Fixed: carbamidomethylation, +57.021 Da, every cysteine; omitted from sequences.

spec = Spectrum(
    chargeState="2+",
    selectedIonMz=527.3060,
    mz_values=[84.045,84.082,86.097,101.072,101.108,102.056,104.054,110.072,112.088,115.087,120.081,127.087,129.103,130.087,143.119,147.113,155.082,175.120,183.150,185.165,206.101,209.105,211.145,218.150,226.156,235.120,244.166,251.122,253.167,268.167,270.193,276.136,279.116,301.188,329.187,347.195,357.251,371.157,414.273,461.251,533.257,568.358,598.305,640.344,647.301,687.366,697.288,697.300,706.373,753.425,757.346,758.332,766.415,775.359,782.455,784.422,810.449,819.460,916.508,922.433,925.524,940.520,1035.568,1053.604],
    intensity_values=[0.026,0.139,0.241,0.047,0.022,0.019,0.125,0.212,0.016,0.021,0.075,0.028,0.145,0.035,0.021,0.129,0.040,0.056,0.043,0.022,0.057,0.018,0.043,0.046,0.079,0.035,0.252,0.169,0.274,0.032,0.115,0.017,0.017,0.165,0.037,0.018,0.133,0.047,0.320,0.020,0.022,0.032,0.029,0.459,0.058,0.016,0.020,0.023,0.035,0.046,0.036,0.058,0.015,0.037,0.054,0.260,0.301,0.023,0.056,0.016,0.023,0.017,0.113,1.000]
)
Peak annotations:
y1 +K: 147.11
y2 +P: 244.17
y3 +G: 301.19
y4 +L: 414.27
y7 +GTD: 687.37
y8 +P: 784.42
y9 +R: 940.52
b2 +LR: 270.19
b6: 640.34
b7 +L: 753.43
b8 +G: 810.45
y1-H2O: 129.10
y1-NH3: 130.09
y2-H2O: 226.16
y8-H2O: 766.42
b2-NH3: 253.17
a8: 782.46
precursor: 1053.60
internal PG-CO: 127.09
internal PG: 155.08
internal LGP: 268.17
internal PGTD: 371.16
immonium K-NH3: 84.08
immonium L/I: 86.10
immonium K: 101.11
immonium R-NH3: 112.09
Suggested sequence: LRPGTDLGPK
Match probability: 0.99
Elemental formula: C46H80N14O14 | Calculated monoisotopic mass: 1052.5978 Da | Matched intensity: 70% | Bonds covered: 7 of 9 | From protein: Bifunctional protein GlmU (glmU, A0ABY3ZA39) | Residues: 343-352 | Measured neutral mass: 1052.597 Da | Specificity: one end was not made by the enzyme

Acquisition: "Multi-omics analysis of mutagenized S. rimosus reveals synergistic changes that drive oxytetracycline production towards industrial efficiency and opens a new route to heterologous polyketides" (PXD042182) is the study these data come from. Sample source (organism): Streptomyces rimosus subsp. rimosus. Recorded for this sample: material: cells. Cleavage enzyme: trypsin. Tandem mass spectra were obtained on Q Exactive HF. Peaks come from MaxQuant's processed lists, in which most multiply charged fragments are given as 1+.